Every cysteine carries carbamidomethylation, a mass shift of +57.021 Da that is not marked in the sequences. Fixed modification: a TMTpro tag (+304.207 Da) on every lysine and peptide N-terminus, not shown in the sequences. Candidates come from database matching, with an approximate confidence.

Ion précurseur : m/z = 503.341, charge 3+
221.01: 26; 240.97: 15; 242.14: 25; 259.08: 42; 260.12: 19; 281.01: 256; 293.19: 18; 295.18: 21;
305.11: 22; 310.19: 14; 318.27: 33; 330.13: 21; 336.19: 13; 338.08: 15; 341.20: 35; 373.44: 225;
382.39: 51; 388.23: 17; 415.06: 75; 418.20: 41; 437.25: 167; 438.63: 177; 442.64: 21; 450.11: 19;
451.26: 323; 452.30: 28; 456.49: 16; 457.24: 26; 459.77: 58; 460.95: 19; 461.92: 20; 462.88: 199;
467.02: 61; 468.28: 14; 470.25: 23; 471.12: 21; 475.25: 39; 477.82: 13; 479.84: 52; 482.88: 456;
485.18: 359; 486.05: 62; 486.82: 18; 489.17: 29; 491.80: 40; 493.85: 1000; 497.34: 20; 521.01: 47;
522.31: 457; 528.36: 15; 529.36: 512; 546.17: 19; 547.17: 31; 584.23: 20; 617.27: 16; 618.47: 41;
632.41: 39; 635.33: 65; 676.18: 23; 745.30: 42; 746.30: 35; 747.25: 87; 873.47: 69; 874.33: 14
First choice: TLLLQIAK [high]
Modifications: only the fixed ones | Chemical formula: C58[13C]14H128N12[15N]4O17 | Calculated mass: 1506.9994 Da | Matched intensity: 54% | Bonds covered: 5 of 7 | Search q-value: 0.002 | Protein: Troponin I, cardiac muscle (TNNI3, P19429) | Protein positions: 51-58 | Species: Homo sapiens | Neutral mass: 1507.001 Da | Residues whose order the peaks leave open: T1-L3
Assigned peaks: b_4²⁺ 373.44, y_4²⁺ 382.39, b_5²⁺ 437.25, y_5²⁺ 438.63, y_1 451.26, y_1 iso1 452.30, b_6²⁺ 493.85, y_2 522.31, b_7²⁺ 529.36, b_3 632.41, y_3 635.33, b_5 873.47, b_5 iso1 874.33

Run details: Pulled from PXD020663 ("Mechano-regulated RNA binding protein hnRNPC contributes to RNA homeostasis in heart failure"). This one is from Homo sapiens. The digest was prepared with trypsin. Instrument: Orbitrap Fusion Lumos, CID. Low-resolution MS/MS; allow 0.5 m/z on fragment masses.